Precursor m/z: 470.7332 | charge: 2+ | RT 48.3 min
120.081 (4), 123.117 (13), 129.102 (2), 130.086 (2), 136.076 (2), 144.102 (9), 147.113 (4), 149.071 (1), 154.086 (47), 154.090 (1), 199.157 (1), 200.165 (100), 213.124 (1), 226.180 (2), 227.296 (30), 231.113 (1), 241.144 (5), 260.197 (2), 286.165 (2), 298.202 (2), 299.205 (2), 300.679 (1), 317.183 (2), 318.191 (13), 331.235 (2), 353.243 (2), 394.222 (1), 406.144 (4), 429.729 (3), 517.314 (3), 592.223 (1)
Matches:
1. EFM(ox)WALK, highly likely, 90%
Chemical formula: C45H65N9O11S; Mass error: -0.6 ppm; Matched intensity: 9%; Backbone bonds with an ion: 4 of 6; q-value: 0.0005; Organism: Homo sapiens
Fragment assignments:
120.081 4 immonium F
123.117 13 ?
129.102 2 y1-H2O
130.086 2 y1-NH3
136.076 2 ?
144.102 9 ?
147.113 4 y1
149.071 1 ?
154.086 47 ?
154.090 1 ?
199.157 1 ?
200.165 100 ?
213.124 1 ?
226.180 2 ?
227.296 30 ?
231.113 1 ?
241.144 5 ?
260.197 2 y2
286.165 2 ?
298.202 2 ?
299.205 2 ?
300.679 1 ?
317.183 2 ?
318.191 13 ?
331.235 2 y3
353.243 2 ?
394.222 1 ?
406.144 4 b3-H2O
429.729 3 ?
517.314 3 y4
592.223 1 b4-H2O

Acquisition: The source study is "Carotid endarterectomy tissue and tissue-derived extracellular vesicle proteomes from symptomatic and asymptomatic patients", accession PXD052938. Material from Homo sapiens was analysed. Proteins were cut into peptides with trypsin. Fragment spectra were generated by HCD and measured on Orbitrap Exploris 480.